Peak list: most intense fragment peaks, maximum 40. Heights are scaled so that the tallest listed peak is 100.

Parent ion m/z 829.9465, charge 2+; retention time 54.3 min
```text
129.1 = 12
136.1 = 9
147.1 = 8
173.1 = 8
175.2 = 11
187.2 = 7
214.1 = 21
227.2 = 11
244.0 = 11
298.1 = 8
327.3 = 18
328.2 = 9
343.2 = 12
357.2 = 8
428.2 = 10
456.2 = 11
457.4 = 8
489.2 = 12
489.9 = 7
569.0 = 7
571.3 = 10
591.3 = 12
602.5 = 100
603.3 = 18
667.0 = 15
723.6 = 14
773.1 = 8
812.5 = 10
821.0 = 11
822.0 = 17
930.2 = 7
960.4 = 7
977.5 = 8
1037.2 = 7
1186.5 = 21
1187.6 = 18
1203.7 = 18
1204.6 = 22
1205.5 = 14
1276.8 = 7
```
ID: GGVLEPEGTVEIRFR 0.99
Mass error: -0.2 ppm | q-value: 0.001 | Order not fixed by the main ion series: P6-E7, G8-E11, I12-F14
Peak labels:
ion	m/z
y(1)	175.2
b(3)	214.1
b(4)	327.3
a(5)	428.2
b(5)	456.2
y(8)++	489.2
y(4)	591.3
y(10)++	602.5
y(11)++	667.0
y(12)++	723.6
y(13)++	773.1
a(9)	812.5
prec-H2O++	821.0
y(8)-NH3	960.4
y(8)	977.5
y(10)-NH3	1186.5
y(10)-NH3 13C	1187.6
y(10)	1203.7

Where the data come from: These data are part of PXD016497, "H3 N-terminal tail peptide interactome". Source organism: Xenopus laevis. Sample conditions: material: egg extract; extract: biotinylated H3.3 N-terminal tail peptide pull-down, streptavidin beads. Peptides were generated by digestion with trypsin. Acquisition details: instrument Orbitrap Fusion, fragmentation HCD. Fragment m/z values are accurate only to about 0.5.